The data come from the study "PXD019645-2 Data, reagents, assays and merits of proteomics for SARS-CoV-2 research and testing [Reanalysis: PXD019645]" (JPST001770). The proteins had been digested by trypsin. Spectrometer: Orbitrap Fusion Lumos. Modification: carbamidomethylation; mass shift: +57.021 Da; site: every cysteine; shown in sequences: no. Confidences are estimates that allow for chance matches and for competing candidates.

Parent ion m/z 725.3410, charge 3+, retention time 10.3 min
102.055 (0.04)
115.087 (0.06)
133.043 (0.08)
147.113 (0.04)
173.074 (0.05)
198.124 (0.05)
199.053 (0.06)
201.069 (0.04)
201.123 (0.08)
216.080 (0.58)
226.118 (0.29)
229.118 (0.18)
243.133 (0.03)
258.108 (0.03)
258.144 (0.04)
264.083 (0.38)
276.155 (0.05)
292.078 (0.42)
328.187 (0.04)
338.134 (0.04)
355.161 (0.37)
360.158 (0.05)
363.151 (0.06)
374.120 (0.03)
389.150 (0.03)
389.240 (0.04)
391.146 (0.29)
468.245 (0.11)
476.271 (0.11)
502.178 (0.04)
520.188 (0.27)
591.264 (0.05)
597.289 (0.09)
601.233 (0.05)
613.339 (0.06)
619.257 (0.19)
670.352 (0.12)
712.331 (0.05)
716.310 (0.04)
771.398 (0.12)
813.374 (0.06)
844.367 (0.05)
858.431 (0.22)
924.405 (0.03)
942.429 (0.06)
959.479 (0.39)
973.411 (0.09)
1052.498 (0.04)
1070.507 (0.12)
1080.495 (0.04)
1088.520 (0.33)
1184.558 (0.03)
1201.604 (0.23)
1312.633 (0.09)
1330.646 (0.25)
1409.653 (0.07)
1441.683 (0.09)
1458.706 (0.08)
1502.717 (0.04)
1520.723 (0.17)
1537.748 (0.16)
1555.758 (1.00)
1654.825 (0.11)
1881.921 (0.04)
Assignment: CMVEVPQELETSTGHSLEK
Confidence: 99%
Formula: C90H148N24O34S2; Calculated monoisotopic mass: 2173.0031 Da; Matched intensity: 81%; Backbone bonds with an ion: 16 of 18; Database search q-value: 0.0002
Matched peaks: 102.055 = Imm-E, 133.043 = a(1), 147.113 = y(1), 198.124 = int(PQ-CO), 201.123 = int(SL), 226.118 = int(PQ), 229.118 = int(VE), 243.133 = int(EL), 258.108 = int(QE), 258.144 = y(2)-H2O, 264.083 = a(2), 276.155 = y(2), 292.078 = b(2), 328.187 = int(VEV), 355.161 = int(PQE), 360.158 = int(MVE), 363.151 = a(3), 389.240 = y(3), 391.146 = b(3), 468.245 = int(PQEL), 476.271 = y(4), 502.178 = b(4)-H2O, 520.188 = b(4), 591.264 = a(5), 597.289 = int(PQELE), 619.257 = b(5), 670.352 = y(6), 716.310 = b(6), 771.398 = y(7), 844.367 = b(7), 858.431 = y(8), 959.479 = y(9), 973.411 = b(8), 1070.507 = y(10)-H2O, 1088.520 = y(10), 1201.604 = y(11), 1312.633 = y(12)-H2O, 1330.646 = y(12), 1441.683 = y(13)-NH3, 1458.706 = y(13), 1537.748 = y(14)-H2O, 1555.758 = y(14), 1654.825 = y(15)